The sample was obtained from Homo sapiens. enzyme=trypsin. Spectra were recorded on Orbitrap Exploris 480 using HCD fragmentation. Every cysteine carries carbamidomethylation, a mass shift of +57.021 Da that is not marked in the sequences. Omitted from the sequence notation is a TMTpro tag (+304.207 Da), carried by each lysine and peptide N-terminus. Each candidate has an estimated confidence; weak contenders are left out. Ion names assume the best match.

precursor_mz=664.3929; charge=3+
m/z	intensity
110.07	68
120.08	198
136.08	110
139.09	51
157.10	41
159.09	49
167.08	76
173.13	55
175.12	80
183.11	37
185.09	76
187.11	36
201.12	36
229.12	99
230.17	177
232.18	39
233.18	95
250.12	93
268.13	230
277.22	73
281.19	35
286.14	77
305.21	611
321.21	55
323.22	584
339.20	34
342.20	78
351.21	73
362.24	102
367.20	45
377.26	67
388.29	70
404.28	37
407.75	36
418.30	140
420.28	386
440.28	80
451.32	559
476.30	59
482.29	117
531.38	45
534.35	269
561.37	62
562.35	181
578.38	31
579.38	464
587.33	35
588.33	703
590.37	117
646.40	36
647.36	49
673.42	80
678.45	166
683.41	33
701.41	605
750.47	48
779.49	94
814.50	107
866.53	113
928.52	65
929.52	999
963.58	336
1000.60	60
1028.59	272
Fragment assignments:
* 451.32 = y1 +K
* 579.38 = y2 +Q
* 678.45 = y3 +V
* 779.49 = y4 +T
* 866.53 = y5 +S
* 963.58 = y6 +P
* 482.29 = y6^2
* 362.24 = b1 +G
* 588.33 = b3 +PE
* 701.41 = b4 +I
* 814.50 = b5 +L
* 929.52 = b6 +D
* 1028.59 = b7 +V
* 561.37 = y2-H2O
* 562.35 = y2-NH3
* 683.41 = b4-H2O
* 673.42 = a4
* 1000.60 = a7
* 157.10 = PS-CO internal
* 167.08 = PS-H2O internal
* 173.13 = TV-CO internal
* 183.11 = TV-H2O internal
* 185.09 = PS internal
* 201.12 = TV internal
* 229.12 = LD internal
* 268.13 = PST-H2O internal
* 286.14 = PST internal
* 342.20 = ILD internal
* 305.21 = intact tag
Candidate peptides:
* GPEILDVPSTVQK, 99%
Mods: only the fixed ones
Elemental formula: C77[13C]14H153N17[15N]4O27
Theoretical neutral mass: 1990.1596 Da
Mass error: -1.4 ppm
Bonds covered: 11 of 12
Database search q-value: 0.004
Protein: Fibronectin (FN1, P02751)
Position in protein: 2098-2110
Species: Homo sapiens
Precursor neutral mass: 1990.157 Da
Specificity: one end was not made by the enzyme